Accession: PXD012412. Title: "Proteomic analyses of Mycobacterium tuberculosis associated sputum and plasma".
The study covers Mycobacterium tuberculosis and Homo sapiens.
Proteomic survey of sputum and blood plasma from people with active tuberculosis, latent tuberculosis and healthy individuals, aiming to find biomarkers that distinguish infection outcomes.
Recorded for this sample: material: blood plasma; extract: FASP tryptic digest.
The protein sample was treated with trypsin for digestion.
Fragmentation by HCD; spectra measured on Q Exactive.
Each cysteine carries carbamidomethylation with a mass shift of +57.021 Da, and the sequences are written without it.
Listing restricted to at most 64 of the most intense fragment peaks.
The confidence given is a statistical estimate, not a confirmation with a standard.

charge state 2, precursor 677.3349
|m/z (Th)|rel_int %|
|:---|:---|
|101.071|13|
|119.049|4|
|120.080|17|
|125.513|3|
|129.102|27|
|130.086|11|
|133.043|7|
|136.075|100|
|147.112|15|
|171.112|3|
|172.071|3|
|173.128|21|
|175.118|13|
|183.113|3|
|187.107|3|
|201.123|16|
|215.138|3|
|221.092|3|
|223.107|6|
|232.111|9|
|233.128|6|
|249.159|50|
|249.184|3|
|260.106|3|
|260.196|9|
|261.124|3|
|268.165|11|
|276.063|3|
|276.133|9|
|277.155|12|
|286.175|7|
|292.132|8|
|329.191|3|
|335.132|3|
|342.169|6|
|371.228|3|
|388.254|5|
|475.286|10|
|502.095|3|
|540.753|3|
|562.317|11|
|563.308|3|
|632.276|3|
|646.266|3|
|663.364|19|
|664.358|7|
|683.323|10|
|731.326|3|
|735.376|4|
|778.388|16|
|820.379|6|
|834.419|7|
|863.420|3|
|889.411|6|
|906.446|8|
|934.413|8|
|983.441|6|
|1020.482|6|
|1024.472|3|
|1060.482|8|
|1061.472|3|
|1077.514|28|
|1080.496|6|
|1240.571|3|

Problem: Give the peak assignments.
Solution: immonium Q 101.071 | y1-H2O 129.102 | y1-NH3 130.086 | immonium Y 136.075 | y1 147.112 | internal GN 172.071 | internal YG 221.092 | a2 249.159 | y2 260.196 | b2 277.155 | internal YGN 335.132 | y3-NH3 371.228 | y3 388.254 | y4 475.286 | y5 562.317 | y6 663.364 | y7 778.388 | y8 906.446 | y9 1020.482 | y10-NH3 1060.482 | y10 1077.514 | y11 1240.571

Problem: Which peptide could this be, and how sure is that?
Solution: IYGNQDTSSQLK
Probability: 99%

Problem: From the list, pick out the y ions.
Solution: y1, y2, y3, y4, y5, y6, y7, y8, y9, y10 and y11.

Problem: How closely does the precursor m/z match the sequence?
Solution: Theoretical m/z = 677.3359, thus error = -1.4 ppm.